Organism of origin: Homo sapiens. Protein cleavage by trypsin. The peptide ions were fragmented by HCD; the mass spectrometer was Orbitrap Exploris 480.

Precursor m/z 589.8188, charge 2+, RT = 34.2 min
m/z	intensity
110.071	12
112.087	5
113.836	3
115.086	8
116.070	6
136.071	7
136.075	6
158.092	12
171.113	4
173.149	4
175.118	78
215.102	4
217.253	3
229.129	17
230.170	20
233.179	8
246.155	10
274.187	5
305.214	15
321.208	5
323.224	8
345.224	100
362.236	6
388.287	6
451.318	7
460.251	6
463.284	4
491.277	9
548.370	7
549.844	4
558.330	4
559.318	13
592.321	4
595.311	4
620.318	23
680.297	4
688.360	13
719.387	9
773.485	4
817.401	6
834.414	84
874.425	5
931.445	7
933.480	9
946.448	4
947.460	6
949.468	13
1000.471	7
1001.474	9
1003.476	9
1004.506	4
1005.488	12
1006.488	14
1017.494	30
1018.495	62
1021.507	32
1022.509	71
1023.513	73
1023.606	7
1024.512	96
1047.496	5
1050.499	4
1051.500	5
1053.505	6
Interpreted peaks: y1 (175.12), y2 (246.16), y3 (345.22), y4 (460.25), y5 (559.32), y6 (688.36), y7 (817.40), b1 (362.24), b2 (491.28), b3 (620.32), b4 (719.39), b5 (834.41), b6 (933.48), y1-17 (158.09), y2-17 (229.13), a2 (463.28), a3 (592.32), immonium R-17 (112.09), tag ion (305.21)
Hits:
* [+304.2071]-GEEVDVAR	99%
Chemical formula: C43[13C]7H84N12[15N]2O18 | Calculated mass: 1177.6264 Da | Precursor mass error: -2.8 ppm | Share of listed intensity explained: 40% | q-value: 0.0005 | Protein: N(G),N(G)-dimethylarginine dimethylaminohydrolase 1 (DDAH1, O94760) | Protein positions: 35-42 | Species: Homo sapiens | Observed mass: 1177.623 Da | Residues the ladder does not order: none